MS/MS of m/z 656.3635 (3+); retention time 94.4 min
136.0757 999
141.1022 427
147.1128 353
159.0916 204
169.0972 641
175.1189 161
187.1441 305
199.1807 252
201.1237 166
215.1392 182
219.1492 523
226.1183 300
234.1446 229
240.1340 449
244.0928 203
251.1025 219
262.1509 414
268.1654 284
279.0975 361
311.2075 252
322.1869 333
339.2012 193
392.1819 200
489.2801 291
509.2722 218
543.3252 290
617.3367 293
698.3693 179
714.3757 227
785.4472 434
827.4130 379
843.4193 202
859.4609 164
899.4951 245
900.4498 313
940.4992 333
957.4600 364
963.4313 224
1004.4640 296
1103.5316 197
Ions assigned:
mz,ion
136.0757,imm(Y)
147.1128,y1
543.3252,b5
698.3693,y6
785.4472,b7
827.4130,y7
899.4951,b8
940.4992,y8
Candidate peptides:
1) RVSTVLENKLESLTSYK: 0.90
Modified residues: none
Molecular formula: C86H147N23O29
Theoretical neutral mass: 1966.0735 Da
Precursor mass error: -2.5 ppm
Matched intensity: 26%
Bonds covered: 7 of 16
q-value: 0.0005
Protein: Flagellar motor switch protein FliG (fliG, O25119)
Location: 186-202
Measured neutral mass: 1966.069 Da
Likely also present: APAVLGNNEVDEHFELSK (3+), giving b2 169.0972, y2 234.1446, b3 240.1340, b4 339.2012, y8 1004.4640, y9 1103.5316

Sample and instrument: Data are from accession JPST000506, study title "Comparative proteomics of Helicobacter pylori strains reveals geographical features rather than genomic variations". The sample: organism: Helicobacter pylori. Enzyme: trypsin.